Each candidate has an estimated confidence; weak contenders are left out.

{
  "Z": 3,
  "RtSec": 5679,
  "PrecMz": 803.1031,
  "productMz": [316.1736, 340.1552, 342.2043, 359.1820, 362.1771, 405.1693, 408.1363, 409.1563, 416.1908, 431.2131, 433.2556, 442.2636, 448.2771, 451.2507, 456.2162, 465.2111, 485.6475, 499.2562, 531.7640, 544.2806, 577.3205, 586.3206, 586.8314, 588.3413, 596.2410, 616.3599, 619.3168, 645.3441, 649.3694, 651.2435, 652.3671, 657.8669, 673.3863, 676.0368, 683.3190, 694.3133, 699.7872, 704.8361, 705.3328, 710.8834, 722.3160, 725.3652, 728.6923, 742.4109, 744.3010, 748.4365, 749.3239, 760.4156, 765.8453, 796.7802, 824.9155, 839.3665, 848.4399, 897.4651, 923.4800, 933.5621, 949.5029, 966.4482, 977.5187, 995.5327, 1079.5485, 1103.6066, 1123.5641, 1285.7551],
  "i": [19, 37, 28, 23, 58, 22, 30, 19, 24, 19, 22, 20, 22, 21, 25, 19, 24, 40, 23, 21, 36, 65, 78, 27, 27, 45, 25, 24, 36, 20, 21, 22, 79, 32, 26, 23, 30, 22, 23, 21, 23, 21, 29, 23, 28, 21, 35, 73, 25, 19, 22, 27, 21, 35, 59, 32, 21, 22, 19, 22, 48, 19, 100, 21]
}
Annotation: 588.34 (b5); 616.36 (y6); 645.34 (y13-H2O++); 673.39 (y7); 742.41 (y8-H2O); 760.42 (y8); 923.48 (y9); 1123.56 (y11)
Suggested sequence: IITM[Oxidation]LPTSINAIEAYSGAN[Deamidated]GILK
ID confidence: low, 40%
Competing matches: other - low, 60%
Observed mass: 2406.287 Da

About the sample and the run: Source organism: Homo sapiens. Sample details: material: cerebral cortex; clinical group: chronic traumatic encephalopathy; extract: sarkosyl-insoluble fraction. Digestion of the proteins employed trypsin. Analysis was carried out on timsTOF Pro.